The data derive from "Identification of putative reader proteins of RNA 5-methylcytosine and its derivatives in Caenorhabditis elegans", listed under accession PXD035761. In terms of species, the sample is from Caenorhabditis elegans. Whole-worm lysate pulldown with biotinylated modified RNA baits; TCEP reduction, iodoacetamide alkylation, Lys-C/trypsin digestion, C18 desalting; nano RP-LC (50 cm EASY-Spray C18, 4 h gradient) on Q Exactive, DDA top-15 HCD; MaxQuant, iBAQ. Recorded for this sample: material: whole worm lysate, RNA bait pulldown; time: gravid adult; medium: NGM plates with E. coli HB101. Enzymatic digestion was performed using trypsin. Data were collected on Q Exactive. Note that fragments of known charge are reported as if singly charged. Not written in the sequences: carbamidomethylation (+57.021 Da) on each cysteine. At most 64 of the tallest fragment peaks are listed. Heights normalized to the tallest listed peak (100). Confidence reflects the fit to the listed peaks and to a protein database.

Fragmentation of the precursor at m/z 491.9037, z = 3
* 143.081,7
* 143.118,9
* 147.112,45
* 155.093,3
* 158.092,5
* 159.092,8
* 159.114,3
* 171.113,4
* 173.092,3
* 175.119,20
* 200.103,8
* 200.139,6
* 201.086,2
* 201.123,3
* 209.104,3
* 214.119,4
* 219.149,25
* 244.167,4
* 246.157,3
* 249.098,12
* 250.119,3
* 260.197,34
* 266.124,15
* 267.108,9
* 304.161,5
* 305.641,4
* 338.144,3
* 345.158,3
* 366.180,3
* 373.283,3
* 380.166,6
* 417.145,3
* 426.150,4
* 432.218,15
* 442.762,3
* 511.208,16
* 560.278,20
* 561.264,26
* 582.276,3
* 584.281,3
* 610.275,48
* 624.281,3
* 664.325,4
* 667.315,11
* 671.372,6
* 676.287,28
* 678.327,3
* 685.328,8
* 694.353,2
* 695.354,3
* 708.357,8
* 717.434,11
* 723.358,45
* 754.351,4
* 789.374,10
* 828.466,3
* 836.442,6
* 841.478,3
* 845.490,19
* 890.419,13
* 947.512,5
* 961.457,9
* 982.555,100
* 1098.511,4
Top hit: FVEHATLDEQER (99%)
Mods: none | Theoretical neutral mass: 1472.6896 Da | Error: -0.2 ppm | Matched intensity: 26% | Bonds covered: 9 of 11 | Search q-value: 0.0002 | Source protein: Pumilio domain-containing protein 5 (puf-5, Q20757) | Residues whose order the peaks leave open: F1-E3
Fragment annotation:
ion	m/z
y1-NH3	158.092
y1	175.119
a2	219.149
y2	304.161
int EHA	338.144
y3	432.218
y4	561.264
b5	584.281
b6-H2O	667.315
y5	676.287
b6	685.328
y6	789.374
y7	890.419
y8	961.457
y9	1098.511